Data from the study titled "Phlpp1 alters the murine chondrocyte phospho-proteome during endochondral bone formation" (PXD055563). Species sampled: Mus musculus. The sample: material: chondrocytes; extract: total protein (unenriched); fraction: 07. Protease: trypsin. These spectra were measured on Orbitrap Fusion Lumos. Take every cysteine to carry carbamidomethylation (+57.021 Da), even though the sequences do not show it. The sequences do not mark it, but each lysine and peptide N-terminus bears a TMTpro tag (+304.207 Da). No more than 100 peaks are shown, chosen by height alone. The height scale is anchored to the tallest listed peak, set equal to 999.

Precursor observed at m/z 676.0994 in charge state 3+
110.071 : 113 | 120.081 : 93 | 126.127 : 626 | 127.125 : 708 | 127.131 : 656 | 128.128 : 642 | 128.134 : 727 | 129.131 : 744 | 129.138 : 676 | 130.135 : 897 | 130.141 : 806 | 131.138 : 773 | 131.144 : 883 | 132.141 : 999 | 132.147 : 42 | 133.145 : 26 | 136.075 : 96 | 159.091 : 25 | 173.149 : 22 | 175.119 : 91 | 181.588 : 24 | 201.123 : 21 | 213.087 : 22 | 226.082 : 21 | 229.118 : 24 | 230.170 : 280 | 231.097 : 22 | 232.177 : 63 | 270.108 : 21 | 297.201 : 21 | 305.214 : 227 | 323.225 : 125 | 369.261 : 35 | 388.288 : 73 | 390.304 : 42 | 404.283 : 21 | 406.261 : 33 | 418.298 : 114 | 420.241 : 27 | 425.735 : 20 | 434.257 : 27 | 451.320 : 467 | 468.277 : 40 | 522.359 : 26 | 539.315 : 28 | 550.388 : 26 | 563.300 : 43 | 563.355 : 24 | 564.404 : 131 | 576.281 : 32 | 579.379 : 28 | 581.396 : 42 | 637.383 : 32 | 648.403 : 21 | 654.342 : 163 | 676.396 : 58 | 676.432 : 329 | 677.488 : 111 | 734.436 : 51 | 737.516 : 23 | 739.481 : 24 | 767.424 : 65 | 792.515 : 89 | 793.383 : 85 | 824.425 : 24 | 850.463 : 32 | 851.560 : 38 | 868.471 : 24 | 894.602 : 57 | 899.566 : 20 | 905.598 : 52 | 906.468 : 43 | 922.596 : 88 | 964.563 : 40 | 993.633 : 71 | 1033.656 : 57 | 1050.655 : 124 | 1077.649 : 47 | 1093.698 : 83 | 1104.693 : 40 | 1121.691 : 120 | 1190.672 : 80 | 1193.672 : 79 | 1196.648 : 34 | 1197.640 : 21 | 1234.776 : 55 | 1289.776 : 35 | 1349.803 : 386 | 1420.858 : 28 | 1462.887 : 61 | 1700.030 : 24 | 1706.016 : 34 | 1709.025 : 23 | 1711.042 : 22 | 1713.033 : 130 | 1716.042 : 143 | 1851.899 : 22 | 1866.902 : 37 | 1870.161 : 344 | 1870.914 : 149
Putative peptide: KNAAGALDLLK
Probability correct: 0.99
Alternative assignments: none
Precursor error: -0.2 ppm; Backbone bonds with an ion: 10 of 10; Source protein: Transcription elongation factor A protein 1 (Tcea1, P10711); Protein positions: 19-29
Ions assigned:
132.141,reporter
130.135,reporter
131.144,reporter
130.141,reporter
131.138,reporter
129.131,reporter
128.134,reporter
127.125,reporter
129.138,reporter
127.131,reporter
128.128,reporter
126.127,reporter
451.320,y1
1349.803,b8
305.214,tag ion
564.404,y2
1050.655,b5
1121.691,b6
792.515,y4
922.596,b3
1093.698,a6
993.633,b4
1462.887,b9
1033.656,y7
894.602,a3
1234.776,b7
905.598,y5
132.147,reporter
1104.693,y8
851.560,b2
1289.776,y10
369.261,b1 2+
133.145,reporter
737.516,b1